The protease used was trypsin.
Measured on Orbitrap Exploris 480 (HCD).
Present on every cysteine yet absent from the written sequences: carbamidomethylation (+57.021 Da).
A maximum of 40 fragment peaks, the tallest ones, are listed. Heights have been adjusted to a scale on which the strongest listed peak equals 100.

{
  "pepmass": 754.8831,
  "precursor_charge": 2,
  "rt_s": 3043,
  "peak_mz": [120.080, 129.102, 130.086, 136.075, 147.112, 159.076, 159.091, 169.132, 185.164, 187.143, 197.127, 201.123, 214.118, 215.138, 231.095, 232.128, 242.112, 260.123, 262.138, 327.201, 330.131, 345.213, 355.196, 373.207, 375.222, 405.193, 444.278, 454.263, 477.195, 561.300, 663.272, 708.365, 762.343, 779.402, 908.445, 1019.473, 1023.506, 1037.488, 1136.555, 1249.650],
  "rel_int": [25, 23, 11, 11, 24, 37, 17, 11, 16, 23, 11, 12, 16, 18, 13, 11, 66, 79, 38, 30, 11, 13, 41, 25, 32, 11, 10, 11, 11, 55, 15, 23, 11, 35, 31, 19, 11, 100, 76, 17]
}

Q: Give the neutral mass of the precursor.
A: Result 1507.752 Da; calc: (m/z − 1.00728) × 2.

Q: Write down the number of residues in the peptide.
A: Peptide length = 13 residues.

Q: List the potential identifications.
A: TGTLVEEAFWIDK (99%)

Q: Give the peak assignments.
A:
147.112  y_1
262.138  y_2
375.222  y_3
561.300  y_4
708.365  y_5
779.402  y_6
908.445  y_7
1037.488  y_8
1136.555  y_9
1249.650  y_10
159.076  b_2
260.123  b_3
373.207  b_4
129.102  y_1-H2O
130.086  y_1-NH3
1019.473  y_8-H2O
242.112  b_3-H2O
355.196  b_4-H2O
454.263  b_5-H2O
232.128  a_3
345.213  a_4
187.143  internal TL-CO
197.127  internal TL-H2O
215.138  internal TL
405.193  internal AFW
477.195  internal EEAF
120.080  Imm-F
159.091  Imm-W

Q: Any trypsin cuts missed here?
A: Missed cleavages: none.

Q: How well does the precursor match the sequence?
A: Theory gives m/z 754.8852; the error is then -2.8 ppm.

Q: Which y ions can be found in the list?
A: y1, y2, y3, y4, y5, y6, y7, y8, y9 and y10.